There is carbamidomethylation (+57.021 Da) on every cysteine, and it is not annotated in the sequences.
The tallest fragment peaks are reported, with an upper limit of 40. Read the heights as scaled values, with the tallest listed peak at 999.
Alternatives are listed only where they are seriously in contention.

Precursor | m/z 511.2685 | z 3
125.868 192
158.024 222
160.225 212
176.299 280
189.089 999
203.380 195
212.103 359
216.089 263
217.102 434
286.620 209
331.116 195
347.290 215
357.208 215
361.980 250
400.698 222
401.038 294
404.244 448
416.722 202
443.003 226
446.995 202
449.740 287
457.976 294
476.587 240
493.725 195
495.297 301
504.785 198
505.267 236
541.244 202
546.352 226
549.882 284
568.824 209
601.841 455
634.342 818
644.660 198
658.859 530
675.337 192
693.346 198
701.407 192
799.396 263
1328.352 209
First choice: SENPDKKVTELGSK [0.90]
PTMs: none | Molecular formula: C64H110N18O25 | Precursor mass error: -3.4 ppm | Explained intensity: 31% | Bond coverage: 5 of 13 | Source protein: HMG box domain-containing protein (CHLRE_16g672300v5, A8J3F0) | Location: 82-95 | Protein's organism: Chlamydomonas reinhardtii | Neutral mass: 1530.784 Da | Residues the ladder does not order: S1-D5, T9-E10, L11-S13
Matched peaks: {"y4": 404.244, "y6": 634.342, "y9++": 495.297, "b7": 799.396, "b8++": 449.740, "b13++": 693.346, "a2": 189.089, "prec-H2O+++": 505.267}

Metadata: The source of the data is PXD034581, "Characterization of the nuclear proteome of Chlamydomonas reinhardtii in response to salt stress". The specimen is from Chlamydomonas reinhardtii. Experimental condition: strain: CC-503 cw92 mt+; material: cells; extract: nuclear proteins; medium: TAP medium; time: 24 h. The proteins had been digested by trypsin. Recorded on maXis.